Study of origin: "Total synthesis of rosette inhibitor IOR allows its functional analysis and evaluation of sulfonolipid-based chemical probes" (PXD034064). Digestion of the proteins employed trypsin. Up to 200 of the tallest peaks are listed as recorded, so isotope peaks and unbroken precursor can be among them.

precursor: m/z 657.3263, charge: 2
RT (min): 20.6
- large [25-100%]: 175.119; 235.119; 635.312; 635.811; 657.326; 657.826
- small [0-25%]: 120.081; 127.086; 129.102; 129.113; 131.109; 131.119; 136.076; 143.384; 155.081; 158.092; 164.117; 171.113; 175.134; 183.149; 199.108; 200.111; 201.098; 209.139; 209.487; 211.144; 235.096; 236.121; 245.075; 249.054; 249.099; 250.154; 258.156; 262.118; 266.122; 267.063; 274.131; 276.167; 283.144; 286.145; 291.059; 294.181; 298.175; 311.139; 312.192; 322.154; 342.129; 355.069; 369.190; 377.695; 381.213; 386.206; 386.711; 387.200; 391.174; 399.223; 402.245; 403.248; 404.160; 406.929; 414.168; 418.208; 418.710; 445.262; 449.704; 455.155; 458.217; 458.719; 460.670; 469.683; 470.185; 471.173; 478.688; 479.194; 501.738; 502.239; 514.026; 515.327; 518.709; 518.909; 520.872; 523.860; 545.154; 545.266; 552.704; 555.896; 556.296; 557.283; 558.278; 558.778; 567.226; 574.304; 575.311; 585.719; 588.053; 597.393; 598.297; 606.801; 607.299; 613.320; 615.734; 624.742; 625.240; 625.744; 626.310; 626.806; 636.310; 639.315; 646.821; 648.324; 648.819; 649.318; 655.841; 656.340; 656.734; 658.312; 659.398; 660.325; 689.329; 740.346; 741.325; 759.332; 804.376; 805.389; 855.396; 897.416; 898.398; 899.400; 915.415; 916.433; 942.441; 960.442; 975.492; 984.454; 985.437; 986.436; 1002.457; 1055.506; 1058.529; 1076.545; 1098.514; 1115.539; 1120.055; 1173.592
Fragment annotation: Imm-R = 129.113 | y1-NH3 = 158.092 | a2 = 171.113 | y1 = 175.119 | internal PI-CO = 183.149 | b2 = 199.108 | b2 isotope = 200.111 | internal PI = 211.144 | internal ED = 245.075 | b3-H2O = 294.181 | internal PIS = 298.175 | b3 = 312.192 | internal PED = 342.129 | b4-H2O = 381.213 | b4 = 399.223 | y3 = 445.262 | y7-NH3++ = 449.704 | y7++ = 458.217 | y7++ isotope = 458.719 | internal PEDE = 471.173 | y8++ = 501.738 | y8++ isotope = 502.239 | y4-H2O = 556.296 | y4-NH3 = 557.283 | y9++ = 558.278 | y9++ isotope = 558.778 | y4 = 574.304 | y4 isotope = 575.311 | y10++ = 606.801 | y10++ isotope = 607.299 | precursor-H2O++ = 648.324 | precursor++ = 657.326 | precursor++ isotope = 657.826 | y5 = 689.329 | b7 = 740.346 | y7-H2O = 897.416 | y7-NH3 = 898.398 | y7-NH3 isotope = 899.400 | y8-H2O = 984.454 | y8-NH3 = 985.437 | y8-NH3 isotope = 986.436 | y8 = 1002.457 | y9-NH3 = 1098.514 | y9 = 1115.539
Likeliest peptide: TPISPEDENRR, 0.99
Modified residues: none; Molecular formula: C53H88N18O21; Calculated monoisotopic mass: 1312.6371 Da; Precursor mass error: +0.7 ppm; Cleavages seen: 8 of 10; Stretches of unproven order: P5-E6, N9-R10